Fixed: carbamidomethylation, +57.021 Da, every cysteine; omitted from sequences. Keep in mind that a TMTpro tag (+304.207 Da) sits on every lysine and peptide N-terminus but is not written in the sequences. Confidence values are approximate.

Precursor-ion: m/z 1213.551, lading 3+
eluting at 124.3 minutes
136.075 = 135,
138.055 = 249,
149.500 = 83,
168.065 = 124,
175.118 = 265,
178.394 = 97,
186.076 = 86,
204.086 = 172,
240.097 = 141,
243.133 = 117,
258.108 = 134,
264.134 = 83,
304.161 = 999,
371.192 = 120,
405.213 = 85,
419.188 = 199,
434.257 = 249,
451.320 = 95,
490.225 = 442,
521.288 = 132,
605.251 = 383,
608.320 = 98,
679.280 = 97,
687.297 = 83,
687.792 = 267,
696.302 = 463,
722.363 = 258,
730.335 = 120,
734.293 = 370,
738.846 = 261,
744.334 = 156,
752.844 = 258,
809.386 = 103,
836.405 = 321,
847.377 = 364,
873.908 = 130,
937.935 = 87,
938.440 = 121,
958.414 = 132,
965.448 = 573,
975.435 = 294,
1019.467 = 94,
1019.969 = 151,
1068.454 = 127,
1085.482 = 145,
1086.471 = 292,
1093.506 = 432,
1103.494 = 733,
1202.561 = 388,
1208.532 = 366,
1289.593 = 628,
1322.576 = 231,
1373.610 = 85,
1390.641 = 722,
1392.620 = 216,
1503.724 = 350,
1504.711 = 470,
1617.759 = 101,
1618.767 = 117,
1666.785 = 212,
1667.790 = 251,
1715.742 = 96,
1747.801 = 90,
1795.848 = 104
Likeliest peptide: ESSNNEQDNS(ph)LLEQYLTSVQQLEDADER [almost certain, 99%]
Mods: phosphorylation on S10
Elemental formula: C140[13C]7H234N39[15N]2O64P
Calculated mass: 3637.6229 Da
Share of listed intensity explained: 71%
Protein match: Centrosomal protein of 97 kDa (CEP97, Q8IW35)
Position in protein: 761-788
Residues whose order the peaks leave open: S10-L12, E13-Q14
Peak assignments:
- 136.075: Y immonium
- 175.118: y(1)
- 240.097: internal EQ-H2O
- 243.133: internal LE
- 258.108: internal EQ
- 304.161: y(2)
- 371.192: internal LEQ
- 405.213: internal QYL
- 419.188: y(3)
- 434.257: b(1)
- 490.225: y(4)
- 521.288: b(2)
- 605.251: y(5)
- 608.320: b(3)
- 722.363: b(4)
- 734.293: y(6)
- 836.405: b(5)
- 847.377: y(7)
- 958.414: y(8)-NH3
- 965.448: b(6)
- 975.435: y(8)
- 1085.482: y(9)-H2O
- 1086.471: y(9)-NH3
- 1093.506: b(7)
- 1103.494: y(9)
- 1202.561: y(10)
- 1208.532: b(8)
- 1289.593: y(11)
- 1322.576: b(9)
- 1373.610: y(12)-NH3
- 1390.641: y(12)
- 1503.724: y(13)
- 1617.759: b(12)-H3PO4
- 1618.767: b(12)-H3PO4 isotope
- 1666.785: y(14)
- 1667.790: y(14) isotope
- 1715.742: b(12)

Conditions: The sample comes from Homo sapiens. Sample details: extract: phosphopeptide enrichment (Fe-NTA). The protease here was trypsin. MS2 spectra: HCD, acquired on Orbitrap Fusion Lumos.